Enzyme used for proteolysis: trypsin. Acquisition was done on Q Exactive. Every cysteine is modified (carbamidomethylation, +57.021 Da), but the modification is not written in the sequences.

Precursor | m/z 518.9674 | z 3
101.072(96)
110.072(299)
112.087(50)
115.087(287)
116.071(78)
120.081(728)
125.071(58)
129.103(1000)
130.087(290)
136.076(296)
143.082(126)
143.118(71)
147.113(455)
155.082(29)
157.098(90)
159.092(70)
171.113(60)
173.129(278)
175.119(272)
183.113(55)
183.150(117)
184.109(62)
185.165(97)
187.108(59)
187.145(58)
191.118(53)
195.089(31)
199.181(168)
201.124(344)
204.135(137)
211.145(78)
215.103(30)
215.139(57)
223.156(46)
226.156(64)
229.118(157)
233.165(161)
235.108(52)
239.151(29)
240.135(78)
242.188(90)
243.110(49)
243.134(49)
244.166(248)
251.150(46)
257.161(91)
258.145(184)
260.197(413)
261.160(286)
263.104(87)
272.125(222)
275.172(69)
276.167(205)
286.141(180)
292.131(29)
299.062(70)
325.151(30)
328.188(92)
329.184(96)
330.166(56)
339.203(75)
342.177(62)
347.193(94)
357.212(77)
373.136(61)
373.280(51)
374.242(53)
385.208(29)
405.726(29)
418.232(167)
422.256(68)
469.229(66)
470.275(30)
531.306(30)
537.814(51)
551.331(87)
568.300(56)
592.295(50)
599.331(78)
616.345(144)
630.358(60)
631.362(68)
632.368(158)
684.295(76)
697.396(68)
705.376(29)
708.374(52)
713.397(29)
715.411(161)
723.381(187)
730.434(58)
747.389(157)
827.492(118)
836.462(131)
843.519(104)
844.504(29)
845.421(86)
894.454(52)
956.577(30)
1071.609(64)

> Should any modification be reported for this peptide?
Modifications to report: none.

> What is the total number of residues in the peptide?
15 residues long.

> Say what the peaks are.
y1 at 147.113; y2 at 275.172; y3 at 374.242; y6 at 616.345; y7 at 715.411; y8 at 843.519; y8++ at 422.256; y9 at 956.577; y10 at 1071.609; b2 at 157.098; b3 at 272.125; b4 at 385.208; b9++ at 470.275; y1-NH3 at 130.087; y2-H2O at 257.161; y2-NH3 at 258.145; y3-NH3 at 357.212; a2 at 129.103; int NGA at 243.110; int GDI at 286.141; int DIV at 328.188; int VNGA at 342.177; imm(Q) at 101.072

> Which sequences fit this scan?
VGDIVDIKVNGAVQK (0.99)

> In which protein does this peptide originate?
Ribosomal protein Srp1 (NCU01948, Q7SDY8), residues 36 to 50.

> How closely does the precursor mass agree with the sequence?
m/z (calc) = 518.9665; error = +1.7 ppm.

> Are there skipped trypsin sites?
The chain stayed uncut after K8, which makes 1.